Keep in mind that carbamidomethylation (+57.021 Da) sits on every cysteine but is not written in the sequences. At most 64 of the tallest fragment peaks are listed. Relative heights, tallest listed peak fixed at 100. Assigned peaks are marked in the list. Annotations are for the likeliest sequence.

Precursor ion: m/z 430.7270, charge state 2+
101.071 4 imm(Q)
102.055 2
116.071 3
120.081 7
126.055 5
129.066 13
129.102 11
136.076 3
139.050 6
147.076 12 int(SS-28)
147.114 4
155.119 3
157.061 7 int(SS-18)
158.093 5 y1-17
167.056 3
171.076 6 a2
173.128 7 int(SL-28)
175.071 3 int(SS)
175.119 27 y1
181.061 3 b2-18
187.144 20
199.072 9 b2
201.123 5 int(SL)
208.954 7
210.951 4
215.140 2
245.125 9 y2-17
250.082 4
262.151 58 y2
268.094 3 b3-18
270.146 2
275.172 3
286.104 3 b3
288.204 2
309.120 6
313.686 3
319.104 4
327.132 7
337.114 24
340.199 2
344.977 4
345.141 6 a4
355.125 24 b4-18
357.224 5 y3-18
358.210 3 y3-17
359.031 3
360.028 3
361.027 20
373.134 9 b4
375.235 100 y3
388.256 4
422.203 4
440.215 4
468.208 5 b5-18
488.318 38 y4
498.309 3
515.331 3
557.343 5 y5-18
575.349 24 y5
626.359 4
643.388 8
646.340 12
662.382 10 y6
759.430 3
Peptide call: (pyro)-QSSSLLSR
Reliability: 99%
Next best: nothing close
Mods: cyclisation to pyroglutamate on the N-terminus | Monoisotopic mass: 859.4399 Da | Mass error: -0.6 ppm | Bonds covered: 6 of 7 | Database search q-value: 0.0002 | Source protein: Fatty acid synthase subunit alpha (FAS2, P19097) | Residues: 224-231 | Neutral mass: 859.439 Da | Order not shown by the fragments: Q1-S2

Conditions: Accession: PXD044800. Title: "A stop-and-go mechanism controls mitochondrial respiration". The sample derives from Saccharomyces cerevisiae. Sample details: material: mitochondria. Cleaved with trypsin. Tandem mass spectra were obtained on Orbitrap Exploris 480.